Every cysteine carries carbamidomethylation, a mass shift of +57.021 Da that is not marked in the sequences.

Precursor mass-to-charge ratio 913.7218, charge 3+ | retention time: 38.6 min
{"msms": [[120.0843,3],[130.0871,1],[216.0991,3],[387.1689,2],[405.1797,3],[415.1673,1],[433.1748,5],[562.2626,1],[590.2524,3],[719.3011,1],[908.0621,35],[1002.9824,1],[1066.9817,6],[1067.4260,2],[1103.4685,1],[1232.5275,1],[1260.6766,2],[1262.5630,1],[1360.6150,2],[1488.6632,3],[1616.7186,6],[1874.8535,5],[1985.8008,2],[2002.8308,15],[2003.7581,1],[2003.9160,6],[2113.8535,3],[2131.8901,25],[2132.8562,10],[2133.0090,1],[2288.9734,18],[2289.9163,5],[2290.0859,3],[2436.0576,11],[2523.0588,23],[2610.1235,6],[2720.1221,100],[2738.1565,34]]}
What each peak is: 1232.5275 is y9, 1360.6150 is y10 +Q, 1488.6632 is y11 +Q, 1616.7186 is y12 +Q, 2132.8562 is y16, 590.2524 is b5-NH3, 719.3011 is b6-NH3, 908.0621 is prec-NH3(3+)
Candidate: (me2)-QSSFEEEEEQQQEQEQEEERR 40%; alternatively other 60%
Measured neutral mass: 2738.144 Da

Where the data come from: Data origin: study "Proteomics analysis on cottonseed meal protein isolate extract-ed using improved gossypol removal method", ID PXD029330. The sample is from Gossypium hirsutum. Conditions of this sample: material: cottonseed meal protein isolate; treatment: gossypol removal (phosphoric acid in ethanol). Protease: trypsin. Which instrument? TripleTOF 6600.